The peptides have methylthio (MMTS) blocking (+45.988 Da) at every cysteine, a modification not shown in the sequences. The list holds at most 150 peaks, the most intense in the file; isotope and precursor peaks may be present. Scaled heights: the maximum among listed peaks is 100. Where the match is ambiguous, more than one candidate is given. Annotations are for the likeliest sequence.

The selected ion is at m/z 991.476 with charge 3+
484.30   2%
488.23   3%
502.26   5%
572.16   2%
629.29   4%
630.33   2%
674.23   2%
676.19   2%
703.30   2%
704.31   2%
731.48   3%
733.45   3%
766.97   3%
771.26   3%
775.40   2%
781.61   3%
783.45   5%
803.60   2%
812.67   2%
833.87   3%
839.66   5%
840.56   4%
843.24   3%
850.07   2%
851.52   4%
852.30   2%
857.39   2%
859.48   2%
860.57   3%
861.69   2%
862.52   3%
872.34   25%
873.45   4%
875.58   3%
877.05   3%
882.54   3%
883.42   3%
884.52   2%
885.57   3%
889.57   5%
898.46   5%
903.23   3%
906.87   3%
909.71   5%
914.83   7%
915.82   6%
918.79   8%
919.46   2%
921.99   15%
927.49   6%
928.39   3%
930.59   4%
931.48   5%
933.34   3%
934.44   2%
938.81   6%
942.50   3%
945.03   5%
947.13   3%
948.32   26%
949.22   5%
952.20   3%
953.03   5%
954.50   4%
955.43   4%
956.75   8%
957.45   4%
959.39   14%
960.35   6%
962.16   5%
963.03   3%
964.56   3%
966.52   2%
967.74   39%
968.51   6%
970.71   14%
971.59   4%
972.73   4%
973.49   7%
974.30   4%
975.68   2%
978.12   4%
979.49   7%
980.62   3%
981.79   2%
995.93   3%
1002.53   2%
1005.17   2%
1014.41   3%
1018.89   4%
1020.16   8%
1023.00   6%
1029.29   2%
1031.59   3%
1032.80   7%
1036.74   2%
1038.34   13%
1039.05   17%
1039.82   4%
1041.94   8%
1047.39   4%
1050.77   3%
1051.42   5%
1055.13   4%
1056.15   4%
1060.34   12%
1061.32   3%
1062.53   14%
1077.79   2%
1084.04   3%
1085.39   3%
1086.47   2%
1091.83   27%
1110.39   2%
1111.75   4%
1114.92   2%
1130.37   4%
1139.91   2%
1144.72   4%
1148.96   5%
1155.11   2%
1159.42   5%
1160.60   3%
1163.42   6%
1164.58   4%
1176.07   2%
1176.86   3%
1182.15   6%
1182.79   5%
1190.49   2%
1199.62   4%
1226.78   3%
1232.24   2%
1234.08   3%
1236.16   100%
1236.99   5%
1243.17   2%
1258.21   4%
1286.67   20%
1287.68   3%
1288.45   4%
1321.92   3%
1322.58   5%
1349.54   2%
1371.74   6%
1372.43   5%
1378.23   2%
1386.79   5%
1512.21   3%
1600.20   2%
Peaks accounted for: 488.23 y4 | 676.19 y6 | 775.40 y7 | 872.34 y8 | 921.99 y17++ | 948.32 b18-NH3++ or b18-H2O++ | 959.39 y9 | 960.35 y9 M+1 | 967.74 y27+++ | 1041.94 b20-H2O++ | 1060.34 y10 | 1061.32 y10 M+1 | 1130.37 b11 | 1159.42 y11 | 1160.60 y11 M+1 | 1236.16 y23++ | 1286.67 y24++
Top candidate: AEEATPETVTTPEKAEEVTSPVTSPDEK
Reliability: 0.99
Modified residues: none
Explained intensity: 35%
Bonds covered: 11 of 27
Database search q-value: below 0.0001
Precursor neutral mass: 2971.406 Da

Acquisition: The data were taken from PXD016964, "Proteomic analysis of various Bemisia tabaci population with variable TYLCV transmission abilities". Organism of origin: Bemisia tabaci. Conditions of this sample: material: whole adult insects; medium: cotton seedlings. Proteins were subjected to digestion with trypsin. MS used: LTQ Orbitrap Velos. Expect fragment mass errors of up to 0.5 m/z.